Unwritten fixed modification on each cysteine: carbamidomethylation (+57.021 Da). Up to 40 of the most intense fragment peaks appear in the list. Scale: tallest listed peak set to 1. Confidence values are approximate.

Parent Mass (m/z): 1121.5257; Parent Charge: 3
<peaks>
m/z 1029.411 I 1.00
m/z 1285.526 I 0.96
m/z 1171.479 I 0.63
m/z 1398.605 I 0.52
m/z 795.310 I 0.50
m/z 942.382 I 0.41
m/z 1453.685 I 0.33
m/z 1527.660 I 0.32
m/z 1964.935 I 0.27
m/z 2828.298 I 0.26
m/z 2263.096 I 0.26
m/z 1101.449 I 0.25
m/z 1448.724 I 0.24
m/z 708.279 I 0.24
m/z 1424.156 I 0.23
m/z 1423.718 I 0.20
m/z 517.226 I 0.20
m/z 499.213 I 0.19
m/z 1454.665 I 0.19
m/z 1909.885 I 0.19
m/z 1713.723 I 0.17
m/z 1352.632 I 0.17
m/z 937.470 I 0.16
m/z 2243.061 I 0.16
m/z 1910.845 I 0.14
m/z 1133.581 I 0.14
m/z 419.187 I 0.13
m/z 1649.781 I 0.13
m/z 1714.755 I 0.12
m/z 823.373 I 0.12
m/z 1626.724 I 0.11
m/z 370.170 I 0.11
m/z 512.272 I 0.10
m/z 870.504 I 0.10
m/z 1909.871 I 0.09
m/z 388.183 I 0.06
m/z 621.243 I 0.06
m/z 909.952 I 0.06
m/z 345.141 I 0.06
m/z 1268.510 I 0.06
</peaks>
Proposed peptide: TASGAEPALTHTSQTPVSVELNAASFSSSDEDR
Reliability: very high
Molecular formula: C139H220N40O57; Calculated mass: 3361.5546 Da; Bonds covered: 17 of 32; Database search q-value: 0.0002; Neutral mass: 3361.555 Da
Annotated peaks:
ion	m/z
int. SGAE	345.141
b5-H2O	370.170
b5	388.183
y3	419.187
b6-H2O	499.213
int. PVSVE	512.272
b6	517.226
y5	621.243
y6	708.279
y7	795.310
b19-NH3++	909.952
y8	942.382
y9	1029.411
y11	1171.479
y12-NH3	1268.510
y12	1285.526
b14	1352.632
y13	1398.605
b15	1453.685
y14	1527.660
y15	1626.724
b17	1649.781
y16	1713.723
y18	1909.871
b20	1964.935
b23	2263.096
y27-H2O	2828.298

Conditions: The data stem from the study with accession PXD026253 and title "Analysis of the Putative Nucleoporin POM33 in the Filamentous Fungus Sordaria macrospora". Sample source (organism): Sordaria macrospora. Experimental condition: material: mycelium; medium: biomalt maize medium (BMM), liquid; time: 3 days growth; extract: anti-TagRFP-T pulldown, in-gel tryptic digest. The protein sample was treated with trypsin for digestion. Measurements were performed with Q Exactive HF as the instrument. The peak lists were processed by MaxQuant, which moves fragments of known charge to their 1+ m/z.